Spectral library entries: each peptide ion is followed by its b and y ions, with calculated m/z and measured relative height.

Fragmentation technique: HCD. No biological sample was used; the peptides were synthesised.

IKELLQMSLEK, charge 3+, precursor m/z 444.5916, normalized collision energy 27
147.113 23 y1
242.186 11 b2
276.155 26 y2
299.202 6 b5^2
304.160 6 y5^2
363.231 6 b6^2
368.189 3 y6^2
371.229 14 b3
389.239 20 y3
476.271 74 y4
484.313 46 b4
597.397 20 b5
607.312 100 y5
609.842 46 y10^2
725.456 14 b6
735.371 37 y6
848.455 6 y7
1090.581 3 y9

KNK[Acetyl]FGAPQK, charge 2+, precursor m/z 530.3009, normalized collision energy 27
147.113 41 y1
243.145 4 b2
275.171 4 y2
372.224 78 y3
413.251 16 b3
443.261 6 y4
457.248 4 b8^2
466.253 11 y8^2
500.283 26 y5
617.341 4 b5
647.351 40 y6
688.378 89 b6
785.430 6 b7
817.457 29 y7
913.489 38 b8
931.500 100 y8

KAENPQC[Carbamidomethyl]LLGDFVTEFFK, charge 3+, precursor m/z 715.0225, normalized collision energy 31
147.113 8 y1
294.181 13 y2
329.182 1 b3
334.672 27 b6^2
336.174 2 y5^2
414.687 64 b7^2
441.250 22 y3
443.225 40 b4
459.242 2 y7^2
471.229 37 b8^2
527.771 16 b9^2
540.278 2 b5
556.282 6 b10^2
570.292 13 y4
601.808 4 y10^2
613.795 4 b11^2
668.336 37 b6
671.340 43 y5
687.330 3 b12^2
738.366 11 y12^2
770.408 29 y6
787.388 1 b14^2
828.367 49 b7
850.921 4 y14^2
851.909 2 b15^2
917.477 22 y7
941.451 46 b8
1032.504 19 y8
1054.535 4 b9
1089.525 100 y9
1202.609 35 y10
1226.583 3 b11
1315.693 5 y11
1373.652 1 b12
1475.724 2 y12

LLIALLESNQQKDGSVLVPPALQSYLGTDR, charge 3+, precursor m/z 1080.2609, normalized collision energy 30
175.119 3 y1
227.175 8 b2
340.259 5 b3
411.297 12 b4
448.215 2 y4
524.381 10 b5
610.817 6 y11^2
637.465 6 b6
659.344 86 y12^2
733.914 2 b13^2
762.425 7 b14^2
766.507 6 b7
805.941 6 b15^2
811.394 2 y7
855.475 2 b16^2
939.453 3 y8
1095.641 5 b10
1123.574 3 y10
1220.627 8 y11
1223.699 2 b11
1301.659 2 y24^2
1317.680 100 y12
1416.748 8 y13
1529.832 2 y14

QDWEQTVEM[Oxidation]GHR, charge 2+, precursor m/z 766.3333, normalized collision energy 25
175.119 22 y1
244.093 34 b2
312.178 6 y2
369.199 25 y3
430.172 25 b3
487.230 9 y8^2
516.235 31 y4
551.751 12 y9^2
559.215 25 b4
644.791 78 y10^2
645.277 100 y5
687.273 12 b5
702.304 16 y11^2
744.346 50 y6
788.321 9 b6
845.393 78 y7
887.389 6 b7
973.452 59 y8
1016.432 3 b8
1102.495 44 y9
1288.574 22 y10
1357.548 3 b11

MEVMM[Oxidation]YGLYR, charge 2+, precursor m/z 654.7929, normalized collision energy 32
175.119 13 y1
261.090 100 b2
338.182 12 y2
360.159 24 b3
475.217 6 y7^2
508.288 29 y4
671.351 48 y5
818.387 28 y6
949.427 46 y7
1048.495 37 y8
1177.538 9 y9

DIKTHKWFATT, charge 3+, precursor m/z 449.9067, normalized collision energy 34
120.066 100 y1
221.113 17 y2
229.118 9 b2
298.164 3 b5^2
357.213 3 b3
362.211 10 b6^2
455.251 6 b7^2
458.261 5 b4
528.785 8 b8^2
560.301 4 y9^2
564.303 20 b9^2
595.320 7 b5
614.827 9 b10^2
723.415 3 b6
753.393 3 y6
909.494 2 b7

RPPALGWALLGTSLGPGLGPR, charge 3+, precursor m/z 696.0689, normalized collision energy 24
175.119 1 y1
272.172 3 y2
298.679 8 y6^2
329.193 13 y3
383.732 1 y8^2
389.722 4 b7^2
425.240 18 b8^2
427.248 2 y9^2
477.772 2 y10^2
481.782 33 b9^2
506.283 3 y11^2
538.324 27 b10^2
562.825 3 y12^2
566.835 17 b11^2
592.357 1 b6
596.352 41 y6
617.359 14 b12^2
653.373 100 y7
660.875 7 b13^2
717.417 8 b14^2
745.928 13 b15^2
766.457 23 y8
778.436 4 b7
822.965 2 b17^2
849.473 20 b8
853.489 16 y9
879.507 2 b18^2
954.537 9 y10
956.544 2 b20^2
962.557 32 b9
1011.558 31 y11
1075.641 11 b10
1124.642 5 y12
1132.663 5 b11
1233.710 2 b12
1320.742 2 b13
1490.848 2 b15

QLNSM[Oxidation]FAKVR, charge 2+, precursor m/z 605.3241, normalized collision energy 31
175.119 58 y1
242.150 31 b2
274.187 31 y2
356.193 5 b3
402.282 28 y3
427.731 27 y7^2
473.319 39 y4
484.753 35 y8^2
541.295 28 y9^2
620.388 78 y5
767.423 18 y6
854.455 56 y7
968.498 100 y8

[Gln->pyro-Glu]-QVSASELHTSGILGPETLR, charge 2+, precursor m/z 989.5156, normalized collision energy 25
175.119 17 y1
288.203 5 y2
298.140 4 b3
369.177 24 b4
389.251 15 y3
456.209 12 b5
585.251 23 b6
615.346 29 y5
640.852 61 y12^2
672.367 100 y6
697.394 33 y13^2
698.336 14 b7
761.915 11 y14^2
785.452 66 y7
805.431 31 y15^2
835.394 67 b8
840.949 11 y16^2
884.465 22 y17^2
898.536 9 y8
936.442 53 b9
955.557 46 y9
1023.474 22 b10
1042.589 68 y10
1080.496 12 b11
1143.637 99 y11
1193.580 46 b12
1280.696 70 y12
1306.664 52 b13
1363.685 15 b14
1393.780 13 y13
1589.781 5 b16
1609.854 3 y15

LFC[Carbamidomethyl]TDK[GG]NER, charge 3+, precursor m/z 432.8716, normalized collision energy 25
175.119 10 y1
261.160 18 b2
304.162 11 y2
330.675 7 y4^2
388.188 4 y5^2
418.204 30 y3
421.190 9 b3
438.712 13 y6^2
518.727 100 y7^2
522.238 1 b4
592.262 77 y8^2
637.265 3 b5
660.342 13 y4
775.369 23 y5
876.417 35 y6
1036.448 4 y7

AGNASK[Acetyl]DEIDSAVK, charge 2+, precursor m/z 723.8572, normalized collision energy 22
147.113 18 y1
243.109 30 b3
246.181 5 y2
314.146 36 b4
317.218 10 y3
401.178 11 b5
404.250 16 y4
519.277 19 y5
567.288 5 y10^2
571.283 13 b6
602.806 11 y11^2
632.361 12 y6
659.828 28 y12^2
686.310 10 b7
688.339 13 y13^2
761.404 14 y7
815.353 5 b8
876.431 59 y8
928.437 5 b9
1043.464 3 b10
1046.536 40 y9
1133.568 100 y10
1201.533 3 b12
1204.606 17 y11
1300.602 14 b13

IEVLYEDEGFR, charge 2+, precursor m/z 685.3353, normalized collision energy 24
175.119 3 y1
243.134 89 b2
322.187 1 y2
342.202 59 b3
379.209 6 y3
455.286 13 b4
458.196 4 y7^2
508.251 8 y4
514.738 3 y8^2
564.272 11 y9^2
618.350 4 b5
623.278 13 y5
628.793 2 y10^2
747.392 2 b6
752.321 37 y6
915.384 100 y7
1028.468 67 y8
1127.537 66 y9
1256.579 10 y10

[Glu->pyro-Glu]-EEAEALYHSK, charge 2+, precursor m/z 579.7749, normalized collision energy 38
147.113 9 y1
234.145 48 y2
241.082 42 b2
312.119 68 b3
324.179 4 y5^2
359.698 3 y6^2
371.204 100 y3
441.162 40 b4
459.738 1 y8^2
512.199 19 b5
534.267 58 y4
625.283 3 b6
647.351 34 y5
718.388 47 y6
847.431 10 y7
918.468 5 y8